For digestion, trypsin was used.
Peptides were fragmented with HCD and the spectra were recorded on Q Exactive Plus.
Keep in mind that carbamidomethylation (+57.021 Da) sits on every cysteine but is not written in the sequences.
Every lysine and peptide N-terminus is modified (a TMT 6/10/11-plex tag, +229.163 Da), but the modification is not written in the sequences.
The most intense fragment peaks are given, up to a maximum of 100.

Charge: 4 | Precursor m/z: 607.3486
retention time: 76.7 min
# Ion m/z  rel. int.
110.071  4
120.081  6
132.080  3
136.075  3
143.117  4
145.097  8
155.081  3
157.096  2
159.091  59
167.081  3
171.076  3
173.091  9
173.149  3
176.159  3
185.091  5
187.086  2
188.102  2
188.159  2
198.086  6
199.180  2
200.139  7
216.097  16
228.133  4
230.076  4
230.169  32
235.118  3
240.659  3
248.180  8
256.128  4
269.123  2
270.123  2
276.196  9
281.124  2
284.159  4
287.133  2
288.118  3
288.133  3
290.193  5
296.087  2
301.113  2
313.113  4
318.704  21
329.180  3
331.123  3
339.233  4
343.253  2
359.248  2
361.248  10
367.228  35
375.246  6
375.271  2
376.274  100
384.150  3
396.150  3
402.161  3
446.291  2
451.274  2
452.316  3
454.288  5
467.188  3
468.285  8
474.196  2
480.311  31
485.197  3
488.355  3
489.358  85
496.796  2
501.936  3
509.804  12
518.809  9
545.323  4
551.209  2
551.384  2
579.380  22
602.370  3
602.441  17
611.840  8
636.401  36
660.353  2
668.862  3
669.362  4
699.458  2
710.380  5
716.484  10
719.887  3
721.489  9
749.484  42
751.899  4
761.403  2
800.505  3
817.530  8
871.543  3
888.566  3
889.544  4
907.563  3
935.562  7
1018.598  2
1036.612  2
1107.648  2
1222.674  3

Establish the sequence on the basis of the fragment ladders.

Precursor m/z 607.3486 at 4+ works out to 2425.365 Da neutral mass.

The y series is read from the C-terminus and starts from water plus a proton (19.018):
y1 376.274: +357.256 = K(+229.16)
y2 489.358: +113.084 = L/I
y3 602.441: +113.083 = L/I
y4 716.484: +114.043 = N
y5 817.530: +101.046 = T
y6 888.566: +71.036 = A
MH+ exceeds the last y ion by 1537.81, corresponding to a gap, not read here

b series | from N-terminus | start H+ (1.007):
b1 367.228: +366.221 = H with the terminal +229.16
b2 480.311: +113.083 = L/I
b3 579.380: +99.069 = V
b4 636.401: +57.021 = G
b5 749.484: +113.083 = L/I
b6 935.562: +186.078 = W
b7 1036.612: +101.050 = T
b8 1107.648: +71.036 = A
b9 1222.674: +115.026 = D

b 1222.674 plus y 888.566 differs from the neutral mass plus two protons by 316.14 = a gap, perhaps C(+57.02) + R

These steps get as far as HLVGLWTAD[316.14 Da]ATNLLK, leaving the gaps open. Any L could be I.

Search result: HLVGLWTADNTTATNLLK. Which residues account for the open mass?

NTT accounts for the 316.14 gap (calc. 316.138).
The peptide's calculated mass is 2425.373 Da.

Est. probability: 0.99
Marked peaks:
- 110.071: immonium H
- 145.097: int. TA-CO
- 155.081: int. TA-H2O
- 157.096: int. VG
- 159.091: immonium W
- 173.091: int. TA
- 188.102: int. NT-CO
- 198.086: int. NT-H2O
- 200.139: int. NL-CO
- 216.097: int. NT
- 228.133: int. NL
- 230.076: int. DN
- 230.169: tag ion
- 240.659: b2++
- 269.123: int. ATN-H2O
- 270.123: int. WT-H2O
- 287.133: int. ATN
- 288.118: int. TAD
- 288.133: int. WT
- 290.193: b3++
- 301.113: int. ADN
- 313.113: int. DNT-H2O
- 318.704: b4++
- 329.180: int. TNL
- 331.123: int. DNT
- 339.233: a1
- 359.248: y1-NH3
- 367.228: b1
- 375.246: b5++
- 376.274: y1
- 402.161: int. TADN
- 452.316: a2
- 468.285: b6++
- 474.196: int. WTAD
- 480.311: b2
- 489.358: y2
- 509.804: b7-H2O++
- 518.809: b7++
- 545.323: b8-H2O++
- 551.384: a3
- 579.380: b3
- 602.441: y3
- 611.840: b9++
- 636.401: b4
- 660.353: b10-NH3++
- 668.862: b10++
- 669.362: b10++ isotope
- 699.458: y4-NH3
- 710.380: b11-H2O++
- 716.484: y4
- 721.489: a5
- 749.484: b5
- 761.403: b12-NH3++
- 800.505: y5-NH3
- 817.530: y5
- 871.543: y6-NH3
- 888.566: y6
- 907.563: a6
- 935.562: b6
- 1018.598: b7-H2O
- 1036.612: b7
- 1107.648: b8
- 1222.674: b9